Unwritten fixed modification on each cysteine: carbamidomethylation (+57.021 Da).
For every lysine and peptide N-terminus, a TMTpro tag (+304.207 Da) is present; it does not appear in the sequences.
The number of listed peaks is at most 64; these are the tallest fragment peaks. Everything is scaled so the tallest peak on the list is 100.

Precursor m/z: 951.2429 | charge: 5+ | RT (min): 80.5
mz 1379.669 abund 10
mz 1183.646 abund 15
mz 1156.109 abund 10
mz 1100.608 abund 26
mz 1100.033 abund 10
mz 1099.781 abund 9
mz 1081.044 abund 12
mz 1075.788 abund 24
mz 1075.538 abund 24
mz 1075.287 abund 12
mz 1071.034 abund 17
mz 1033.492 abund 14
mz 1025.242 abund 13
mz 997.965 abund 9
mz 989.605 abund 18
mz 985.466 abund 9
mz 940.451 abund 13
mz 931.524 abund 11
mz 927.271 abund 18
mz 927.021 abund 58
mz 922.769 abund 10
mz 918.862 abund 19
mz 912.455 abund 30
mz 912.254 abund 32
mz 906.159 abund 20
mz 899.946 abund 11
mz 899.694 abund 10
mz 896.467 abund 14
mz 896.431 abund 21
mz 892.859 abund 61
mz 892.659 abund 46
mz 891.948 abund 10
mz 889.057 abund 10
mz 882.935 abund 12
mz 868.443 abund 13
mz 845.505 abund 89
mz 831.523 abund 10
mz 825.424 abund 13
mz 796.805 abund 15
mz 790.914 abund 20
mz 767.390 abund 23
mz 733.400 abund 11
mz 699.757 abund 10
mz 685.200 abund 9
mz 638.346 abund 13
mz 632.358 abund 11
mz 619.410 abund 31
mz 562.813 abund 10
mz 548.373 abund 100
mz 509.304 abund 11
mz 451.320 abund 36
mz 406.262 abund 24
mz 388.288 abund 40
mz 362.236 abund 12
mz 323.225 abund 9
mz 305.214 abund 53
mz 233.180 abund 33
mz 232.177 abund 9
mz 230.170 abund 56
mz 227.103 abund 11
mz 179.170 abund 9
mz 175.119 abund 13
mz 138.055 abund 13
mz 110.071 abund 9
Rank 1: GFEEEHKDS(+79.97)DDDS(+79.97)S(+79.97)DDEQEKKPEAPK
Confidence in the match: very strong, 98%
PTMs: phosphorylation on S9, phosphorylation on S13 and phosphorylation on S14; Formula: C162[13C]35H311N38[15N]10O79P3; Precursor error: -2.2 ppm; Intensity explained: 37%; Cleavages seen: 12 of 25; Precursor neutral mass: 4751.178 Da
Fragment assignments: y2 at 548.373, y5 at 845.505, whole tag at 305.214, y1 at 451.320, y3 at 619.410, b4 at 767.390, b5 at 896.431, b8(2+) at 790.914, b6 at 1033.492, b9-98(2+) at 825.424, b11-98(2+) at 940.451, b3 at 638.346, a5 at 868.443, b1 at 362.236, b10-98(2+) at 882.935, b7(2+) at 733.400, b2 at 509.304, b12-98(2+) at 997.965, imm. H at 110.071

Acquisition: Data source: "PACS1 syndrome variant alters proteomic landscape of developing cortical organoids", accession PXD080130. Biological source: Homo sapiens. Sample details: material: cortical organoids. The enzyme used for digestion was trypsin. Instrument and fragmentation method: Orbitrap Fusion Lumos, HCD.